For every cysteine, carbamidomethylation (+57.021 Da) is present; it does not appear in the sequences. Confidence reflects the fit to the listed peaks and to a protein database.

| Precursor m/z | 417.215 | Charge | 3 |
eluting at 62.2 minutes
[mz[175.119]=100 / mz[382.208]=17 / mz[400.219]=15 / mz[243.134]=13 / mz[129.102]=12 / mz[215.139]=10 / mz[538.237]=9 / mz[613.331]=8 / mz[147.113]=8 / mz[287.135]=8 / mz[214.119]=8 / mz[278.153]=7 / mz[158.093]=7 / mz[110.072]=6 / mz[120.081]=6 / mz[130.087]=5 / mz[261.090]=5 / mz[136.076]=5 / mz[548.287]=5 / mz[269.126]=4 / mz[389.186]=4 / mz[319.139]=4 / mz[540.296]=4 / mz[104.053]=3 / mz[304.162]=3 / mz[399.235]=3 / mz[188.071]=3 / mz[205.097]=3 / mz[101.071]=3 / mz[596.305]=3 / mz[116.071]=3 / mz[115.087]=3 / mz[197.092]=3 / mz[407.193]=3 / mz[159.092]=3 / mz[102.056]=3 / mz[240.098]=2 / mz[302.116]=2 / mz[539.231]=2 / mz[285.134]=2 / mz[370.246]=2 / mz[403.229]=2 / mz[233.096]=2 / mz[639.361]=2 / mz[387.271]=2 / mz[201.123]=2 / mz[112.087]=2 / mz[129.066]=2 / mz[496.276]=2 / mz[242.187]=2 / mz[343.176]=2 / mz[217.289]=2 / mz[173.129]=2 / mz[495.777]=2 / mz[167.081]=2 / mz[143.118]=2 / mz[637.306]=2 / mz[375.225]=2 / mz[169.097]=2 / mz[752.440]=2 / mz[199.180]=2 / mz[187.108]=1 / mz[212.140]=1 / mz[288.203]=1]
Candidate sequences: {"KLQQDVMEMK": 0.99}
Monoisotopic mass: 1248.6206 Da; Matched intensity: 20%; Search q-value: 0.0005; Protein match: Kinesin-like protein KIF21A (KIF21A, Q7Z4S6); Taxon: Homo sapiens; Order not shown by the fragments: K1-L2, Q4-D5
Peak labels:
[mz[175.119]=100 none / mz[382.208]=17 none / mz[400.219]=15 none / mz[243.134]=13 none / mz[129.102]=12 y1-H2O / mz[215.139]=10 none / mz[538.237]=9 y4 / mz[613.331]=8 b5 / mz[147.113]=8 y1 / mz[287.135]=8 none / mz[214.119]=8 none / mz[278.153]=7 y2 / mz[158.093]=7 none / mz[110.072]=6 none / mz[120.081]=6 none / mz[130.087]=5 y1-NH3 / mz[261.090]=5 none / mz[136.076]=5 none / mz[548.287]=5 none / mz[269.126]=4 none / mz[389.186]=4 y3-H2O / mz[319.139]=4 none / mz[540.296]=4 none / mz[104.053]=3 M immonium / mz[304.162]=3 none / mz[399.235]=3 none / mz[188.071]=3 none / mz[205.097]=3 none / mz[101.071]=3 Q immonium / mz[596.305]=3 b5-NH3 / mz[116.071]=3 none / mz[115.087]=3 none / mz[197.092]=3 none / mz[407.193]=3 y3 / mz[159.092]=3 none / mz[102.056]=3 E immonium / mz[240.098]=2 none / mz[302.116]=2 none / mz[539.231]=2 none / mz[285.134]=2 none / mz[370.246]=2 b3 / mz[403.229]=2 none / mz[233.096]=2 none / mz[639.361]=2 none / mz[387.271]=2 none / mz[201.123]=2 none / mz[112.087]=2 none / mz[129.066]=2 none / mz[496.276]=2 none / mz[242.187]=2 b2 / mz[343.176]=2 none / mz[217.289]=2 none / mz[173.129]=2 none / mz[495.777]=2 none / mz[167.081]=2 none / mz[143.118]=2 none / mz[637.306]=2 y5 / mz[375.225]=2 none / mz[169.097]=2 none / mz[752.440]=2 none / mz[199.180]=2 none / mz[187.108]=1 none / mz[212.140]=1 none / mz[288.203]=1 none]

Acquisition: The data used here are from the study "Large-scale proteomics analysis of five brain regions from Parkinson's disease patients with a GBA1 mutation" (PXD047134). Sample organism: Homo sapiens. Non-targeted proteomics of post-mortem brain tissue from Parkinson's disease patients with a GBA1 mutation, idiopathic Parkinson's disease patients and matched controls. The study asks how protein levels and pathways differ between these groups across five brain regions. The sample: material: brain tissue; clinical group: idiopathic Parkinson's disease. Digest: trypsin. Instrument = Q Exactive HF; fragmentation = HCD.